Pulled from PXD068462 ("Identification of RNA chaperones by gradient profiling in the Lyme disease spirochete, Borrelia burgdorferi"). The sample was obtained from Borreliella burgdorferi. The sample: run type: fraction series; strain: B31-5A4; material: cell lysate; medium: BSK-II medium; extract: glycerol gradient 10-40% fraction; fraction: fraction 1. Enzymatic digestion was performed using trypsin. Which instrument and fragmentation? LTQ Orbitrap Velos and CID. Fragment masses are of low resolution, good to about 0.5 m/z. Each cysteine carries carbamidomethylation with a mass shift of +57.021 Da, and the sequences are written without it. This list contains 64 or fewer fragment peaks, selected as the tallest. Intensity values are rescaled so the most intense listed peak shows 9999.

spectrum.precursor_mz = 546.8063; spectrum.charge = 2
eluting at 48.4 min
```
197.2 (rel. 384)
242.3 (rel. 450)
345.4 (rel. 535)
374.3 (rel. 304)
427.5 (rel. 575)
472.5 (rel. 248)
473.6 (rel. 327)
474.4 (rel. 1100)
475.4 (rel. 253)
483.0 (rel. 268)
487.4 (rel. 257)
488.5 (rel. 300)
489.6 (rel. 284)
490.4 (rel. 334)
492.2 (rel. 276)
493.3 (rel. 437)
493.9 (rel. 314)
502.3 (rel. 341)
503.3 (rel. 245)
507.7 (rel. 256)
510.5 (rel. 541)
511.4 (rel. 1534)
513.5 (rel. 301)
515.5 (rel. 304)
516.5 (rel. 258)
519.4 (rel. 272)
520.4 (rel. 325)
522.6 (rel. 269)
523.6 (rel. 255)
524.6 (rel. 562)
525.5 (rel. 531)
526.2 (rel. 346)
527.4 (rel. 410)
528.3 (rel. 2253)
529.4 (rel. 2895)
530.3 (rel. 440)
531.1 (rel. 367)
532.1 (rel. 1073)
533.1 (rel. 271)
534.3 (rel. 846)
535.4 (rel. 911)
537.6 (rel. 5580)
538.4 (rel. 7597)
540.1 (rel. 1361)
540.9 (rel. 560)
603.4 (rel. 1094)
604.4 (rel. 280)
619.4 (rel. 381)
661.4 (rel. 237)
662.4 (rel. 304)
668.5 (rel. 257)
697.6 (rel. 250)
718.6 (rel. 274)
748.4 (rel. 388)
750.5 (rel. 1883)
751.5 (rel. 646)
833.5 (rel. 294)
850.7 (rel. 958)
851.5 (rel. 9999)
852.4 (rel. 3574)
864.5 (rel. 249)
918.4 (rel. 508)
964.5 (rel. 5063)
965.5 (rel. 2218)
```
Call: KITFEEAVR
Confidence: 99%
Modifications: none
Molecular formula: C49H81N13O15
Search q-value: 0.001
Organism: Borreliella burgdorferi
Stretches of unproven order: A7-V8
Peak identities: 345.4 is y3 | 474.4 is y4 | 603.4 is y5 | 750.5 is y6 | 851.5 is y7 | 964.5 is y8 | 242.3 is b2 | 490.4 is b4 | 619.4 is b5 | 748.4 is b6 | 918.4 is b8 | 833.5 is y7-H2O | 537.6 is parent-H2O++ | 475.4 is y4 iso1 | 604.4 is y5 iso1 | 751.5 is y6 iso1 | 852.4 is y7 iso1 | 965.5 is y8 iso1